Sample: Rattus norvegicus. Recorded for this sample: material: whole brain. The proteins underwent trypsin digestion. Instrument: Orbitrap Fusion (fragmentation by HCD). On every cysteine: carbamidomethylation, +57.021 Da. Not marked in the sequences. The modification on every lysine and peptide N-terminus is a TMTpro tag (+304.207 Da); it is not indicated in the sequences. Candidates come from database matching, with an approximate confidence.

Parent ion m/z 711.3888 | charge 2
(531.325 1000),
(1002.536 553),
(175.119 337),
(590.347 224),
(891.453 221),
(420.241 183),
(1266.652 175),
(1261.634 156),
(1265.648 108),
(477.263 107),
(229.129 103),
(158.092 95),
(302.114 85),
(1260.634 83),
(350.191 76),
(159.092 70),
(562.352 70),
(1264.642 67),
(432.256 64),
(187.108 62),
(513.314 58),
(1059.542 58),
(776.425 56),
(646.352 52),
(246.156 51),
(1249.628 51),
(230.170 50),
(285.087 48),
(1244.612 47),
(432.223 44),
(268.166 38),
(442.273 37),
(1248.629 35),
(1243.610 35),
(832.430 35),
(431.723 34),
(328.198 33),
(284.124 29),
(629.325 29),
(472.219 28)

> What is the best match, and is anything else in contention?
DGIWDVSVAR
Match confidence: 99%
Other contenders: none close

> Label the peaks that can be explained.
y1	175.119
y2	246.156
y4	432.256
y5	531.325
y6	646.352
y7	832.430
y9	1002.536
b1	420.241
b2	477.263
b3	590.347
b4	776.425
b5	891.453
y1-NH3	158.092
y2-NH3	229.129
y3-NH3	328.198
y5-H2O	513.314
y6-NH3	629.325
b7-H2O	1059.542
a3	562.352
int VS	187.108
int WD	302.114
int GIWD	472.219
immonium W	159.092

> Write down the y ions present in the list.
y1, y2, y4, y5, y6, y7 and y9.

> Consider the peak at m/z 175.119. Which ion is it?
That peak, m/z 175.119, is y1: the last residue (R), charge 1+.

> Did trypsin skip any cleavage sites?
No missed sites.

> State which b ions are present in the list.
b1, b2, b3, b4 and b5.